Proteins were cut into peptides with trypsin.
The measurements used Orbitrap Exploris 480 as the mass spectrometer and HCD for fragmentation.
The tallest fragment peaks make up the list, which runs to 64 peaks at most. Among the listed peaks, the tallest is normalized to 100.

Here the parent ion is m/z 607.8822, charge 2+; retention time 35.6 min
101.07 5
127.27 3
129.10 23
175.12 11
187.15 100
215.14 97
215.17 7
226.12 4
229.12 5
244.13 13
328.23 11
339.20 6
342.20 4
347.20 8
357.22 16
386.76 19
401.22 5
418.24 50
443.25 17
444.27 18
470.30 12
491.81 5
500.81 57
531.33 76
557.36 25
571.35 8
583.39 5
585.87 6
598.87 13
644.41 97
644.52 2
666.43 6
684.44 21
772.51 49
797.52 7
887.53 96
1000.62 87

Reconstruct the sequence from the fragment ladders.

The precursor at m/z 607.8822, charge 2+, has a neutral mass of 1213.750 Da.

The y ladder begins at 19.018 (water plus a proton) and is read from the C-terminus:
y1 175.12: +156.10 = R
y3 347.20: +172.08 = a mass that would fit A + T
y4 418.24: +71.04 = A
y5 531.33: +113.09 = L/I
y6 644.41: +113.08 = L/I
y7 772.51: +128.10 = K
y8 887.53: +115.02 = D
y9 1000.62: +113.09 = L/I
The whole peptide (MH+) lies 214.14 above the last y ion, matching a mass that would fit L/I + T

b ladder from the N-terminus, baseline proton = 1.007:
b2 215.14: +214.13 = a mass that would fit L/I + T
b3 328.23: +113.09 = L/I
b4 443.25: +115.02 = D
b5 571.35: +128.10 = K
b6 684.44: +113.09 = L/I
b7 797.52: +113.08 = L/I

Sequence with mass gaps: {214.13}LDKLLA{172.08}R. Leu and Ile weigh the same, so both are written L.

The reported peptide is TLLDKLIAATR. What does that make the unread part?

The gap of 214.13 is TL, calculated 214.132.
The gap of 172.08 is AT, calculated 172.085.
Its calculated mass is 1213.739 Da, and the precursor gives 1213.750.

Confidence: confident
Peak identities:
175.12	y1
347.20	y3
418.24	y4
531.33	y5
644.41	y6
772.51	y7
386.76	y7^2+
887.53	y8
444.27	y8^2+
1000.62	y9
500.81	y9^2+
557.36	y10^2+
215.14	b2
328.23	b3
443.25	b4
571.35	b5
684.44	b6
797.52	b7
470.30	b9^2+
401.22	y4-NH3
491.81	y9-H2O^2+
666.43	b6-H2O
187.15	a2
598.87	p-H2O^2+
229.12	int LD
244.13	int DK
342.20	int LLD
357.22	int LDK